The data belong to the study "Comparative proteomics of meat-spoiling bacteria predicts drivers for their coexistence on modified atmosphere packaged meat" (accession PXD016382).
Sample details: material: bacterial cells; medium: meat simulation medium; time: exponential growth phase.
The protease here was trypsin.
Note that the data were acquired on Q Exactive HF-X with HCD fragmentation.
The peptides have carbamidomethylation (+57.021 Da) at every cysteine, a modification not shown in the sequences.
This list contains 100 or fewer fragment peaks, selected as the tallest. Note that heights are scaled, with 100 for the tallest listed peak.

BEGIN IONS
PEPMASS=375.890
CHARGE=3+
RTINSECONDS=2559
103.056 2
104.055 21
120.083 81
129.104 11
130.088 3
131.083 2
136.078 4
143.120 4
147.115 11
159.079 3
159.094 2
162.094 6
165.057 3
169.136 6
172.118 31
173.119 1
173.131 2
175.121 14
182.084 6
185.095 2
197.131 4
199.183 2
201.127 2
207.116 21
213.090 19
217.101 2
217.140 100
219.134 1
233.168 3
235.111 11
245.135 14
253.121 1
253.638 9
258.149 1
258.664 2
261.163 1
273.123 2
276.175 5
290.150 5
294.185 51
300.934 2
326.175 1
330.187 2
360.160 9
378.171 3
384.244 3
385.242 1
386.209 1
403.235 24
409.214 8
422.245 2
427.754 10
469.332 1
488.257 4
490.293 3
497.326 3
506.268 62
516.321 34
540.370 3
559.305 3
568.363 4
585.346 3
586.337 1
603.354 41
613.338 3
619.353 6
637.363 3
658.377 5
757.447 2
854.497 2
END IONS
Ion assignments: y1 = 147.115 | y3 = 422.245 | y4 = 559.305 | y5 = 658.377 | y6 = 757.447 | y7 = 854.497 | y7(2+) = 427.754 | b2 = 159.079 | y1-18 = 129.104 | y1-17 = 130.088 | y2-17 = 258.149 | a2 = 131.083 | imm F = 120.083
Best match: TGLPVVHFQK
Confidence in the match: firm
Modifications: none | Theoretical neutral mass: 1124.6342 Da | Cleavages seen: 7 of 9 | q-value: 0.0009 | Precursor neutral mass: 1124.648 Da | Order taken from the database: T1-G2, F8-Q9